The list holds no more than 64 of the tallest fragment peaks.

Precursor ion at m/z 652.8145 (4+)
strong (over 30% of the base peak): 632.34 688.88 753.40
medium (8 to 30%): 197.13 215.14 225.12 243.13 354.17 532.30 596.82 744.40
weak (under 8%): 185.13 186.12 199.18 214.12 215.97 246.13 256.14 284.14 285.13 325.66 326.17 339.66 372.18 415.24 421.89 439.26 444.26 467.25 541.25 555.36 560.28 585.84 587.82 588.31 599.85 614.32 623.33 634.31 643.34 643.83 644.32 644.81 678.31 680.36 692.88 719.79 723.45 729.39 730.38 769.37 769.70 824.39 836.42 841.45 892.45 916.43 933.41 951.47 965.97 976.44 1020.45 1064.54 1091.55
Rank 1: HFQAGHVC(+57.02)GDDVDIIDGRPTGSVR
Reliability: probable
Modifications: carbamidomethylation on C8; Chemical formula: C109H170N36O37S; Share of listed intensity explained: 10%; Bond coverage: 10 of 23; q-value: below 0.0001; From protein: Molybdenum cofactor sulfurase (Mocos, Q14CH1); Protein's organism: Mus musculus; Neutral mass: 2607.229 Da; Order not shown by the fragments: Q3-G5, G9-D11, I14-D16, G17-R24
Peak assignments:
m/z 415.24: y8 2+
m/z 585.84: y11 2+
m/z 643.34: y12 2+
m/z 692.88: y13 2+
m/z 836.42: y16 2+
m/z 916.43: y17 2+
m/z 965.97: y18 2+
m/z 644.32: y18 3+
m/z 824.39: y23 3+
m/z 285.13: b2
m/z 541.25: b5
m/z 678.31: b6
m/z 339.66: b6 2+
m/z 719.79: b13 2+
m/z 976.44: b9-H2O
Likely also present: NVAQYGLDPATR (2+, m/z 652.83): b2 214.12, y4 444.26, y7 729.39, y8 892.45, y10 1091.55

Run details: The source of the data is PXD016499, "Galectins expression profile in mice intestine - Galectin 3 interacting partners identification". Derived from Mus musculus. Conditions of this sample: strain: C57BL/6; material: jejunum enterocytes. The digesting enzyme was trypsin. Fragment ions were generated by HCD.